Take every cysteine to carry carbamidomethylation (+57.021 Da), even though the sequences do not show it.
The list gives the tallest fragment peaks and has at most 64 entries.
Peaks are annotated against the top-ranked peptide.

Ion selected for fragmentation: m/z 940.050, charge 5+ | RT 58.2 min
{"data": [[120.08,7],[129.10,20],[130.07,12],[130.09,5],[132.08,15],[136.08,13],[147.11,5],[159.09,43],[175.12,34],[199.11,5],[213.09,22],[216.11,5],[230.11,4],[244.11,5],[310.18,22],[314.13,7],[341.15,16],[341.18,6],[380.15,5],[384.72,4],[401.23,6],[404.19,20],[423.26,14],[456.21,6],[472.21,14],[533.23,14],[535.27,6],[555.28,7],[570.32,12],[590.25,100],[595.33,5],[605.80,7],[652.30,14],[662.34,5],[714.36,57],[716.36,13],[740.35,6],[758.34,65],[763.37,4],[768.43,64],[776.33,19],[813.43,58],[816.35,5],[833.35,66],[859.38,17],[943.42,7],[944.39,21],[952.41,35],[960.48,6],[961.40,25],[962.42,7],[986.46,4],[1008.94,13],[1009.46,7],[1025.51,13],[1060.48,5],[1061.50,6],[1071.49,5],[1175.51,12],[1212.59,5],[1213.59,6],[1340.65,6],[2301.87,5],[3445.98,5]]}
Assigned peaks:
- 175.12: y1
- 404.19: y3
- 533.23: y4
- 590.25: y5
- 776.33: y6
- 833.35: y7
- 961.40: y8
- 1060.48: y9
- 1175.51: y10
- 652.30: y11++
- 758.34: y13++
- 859.38: y15++
- 952.41: y16++
- 1008.94: y17++
- 1340.65: b22++
- 380.15: y6-NH3++
- 944.39: y8-NH3
- 472.21: y8-H2O++
- 199.11: internal PT
- 213.09: internal PD
- 216.11: internal GW-CO
- 244.11: internal GW
- 314.13: internal PTD
- 341.15: internal PDQ
- 341.18: internal PDK
- 401.23: internal RIM
- 456.21: internal DPDK
- 555.28: internal PDKDV
- 159.09: immonium W
What it could be:
- [Acetyl]-MEQIRRIMRPTDVPDQGLLCDLLWSDPDKDVQGWGENDR | 90%
Chemical formula: C200H315N59O66S3 | Bonds covered: 14 of 38 | Residues whose order the peaks leave open: M1-L22, S25-D26, P27-D28, N37-D38

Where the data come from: Sample source (organism): Homo sapiens. Fragmentation by HCD.